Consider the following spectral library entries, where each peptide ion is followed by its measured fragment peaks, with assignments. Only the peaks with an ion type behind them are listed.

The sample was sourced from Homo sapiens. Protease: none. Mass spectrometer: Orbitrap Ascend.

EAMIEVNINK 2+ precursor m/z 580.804
129.1023 74 y1-H2O
173.0923 179 a2
183.0764 112 b2-H2O
201.0870 172 b2
215.1393 54 internal-IE-CO
243.1336 152 internal-IE
261.1564 149 y2
314.1170 179 b3-H2O
332.1276 114 b3
343.1609 62 internal-EVN
374.1740 46 internal-MIE
374.2390 49 y3
415.2420 36 y7 2+
427.2013 59 b4-H2O
456.2457 53 internal-IEVN
480.7621 57 y8 2+
488.2826 204 y4
556.2413 49 b5-H2O
587.3514 322 y5
698.3840 82 y6-H2O
716.3941 999 y6
829.4777 582 y7
960.5207 277 y8
1031.5552 40 y9
How sure: secure, 99%

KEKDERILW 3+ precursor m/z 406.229
159.0919 999 imm W
205.0973 489 y1
240.1338 244 b2-H2O
241.1185 106 b2-NH3
318.1812 104 y2
441.7400 266 b7-NH3 2+
450.2533 220 b7 2+
484.2426 105 b4-NH3
512.3204 123 internal-ERIL
587.3593 206 y4
769.3796 686 b6-NH3
786.4093 436 b6
831.4387 95 y6
984.5860 868 a8
995.5527 730 b8-NH3
1012.5760 876 b8
1070.5695 249 y8-H2O
How sure: secure, 99%

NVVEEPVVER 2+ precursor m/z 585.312
175.1195 37 y1
186.1239 519 a2
197.1294 33 internal-PV
201.1241 48 internal-VE-CO
214.1187 140 b2
229.1182 59 internal-VE
231.0980 43 internal-EE-CO
241.0823 33 internal-EE-H2O
259.0926 35 internal-EE
304.1630 23 y2
313.1869 59 b3
358.1611 28 internal-VEE
599.3524 247 y5
728.3948 173 y6
857.4403 515 y7
956.5052 999 y8
How sure: secure, 99%

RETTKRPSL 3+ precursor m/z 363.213
112.0872 42 imm R-NH3
132.1021 49 y1
201.1238 40 y2-H2O
219.1346 37 y2
258.1559 60 a2
268.1406 32 b2-H2O
286.1513 192 b2
316.1877 65 y3
359.2040 125 a3
369.1862 74 b3-H2O
387.1986 139 b3
472.2882 229 y4
487.3004 29 internal-TTKR
600.3868 288 y5
616.3443 37 b5
683.4220 27 y6-H2O
701.4319 72 y6
755.4116 101 b6-NH3
772.4402 162 b6
928.5330 231 a8
938.5175 383 b8-H2O
956.5272 376 b8
1087.6213 999 parent
How sure: secure, 99%

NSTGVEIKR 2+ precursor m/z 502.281
171.0770 22 internal-ST-H2O
175.1191 95 y1
185.0560 17 b2-NH3
189.0874 23 internal-ST
285.1200 21 b3-H2O
303.2138 18 y2
322.7083 18 y5 2+
342.1410 14 b4-H2O
351.2202 26 y6 2+
416.2986 35 y3
441.2112 18 b5-H2O
493.2806 84 parent-H2O 2+
545.3406 167 y4
644.4084 66 y5
701.4310 465 y6
784.4675 201 y7-H2O
785.4506 20 y7-NH3
802.4788 467 y7
889.5114 228 y8
1003.5565 999 parent
How sure: secure, 99%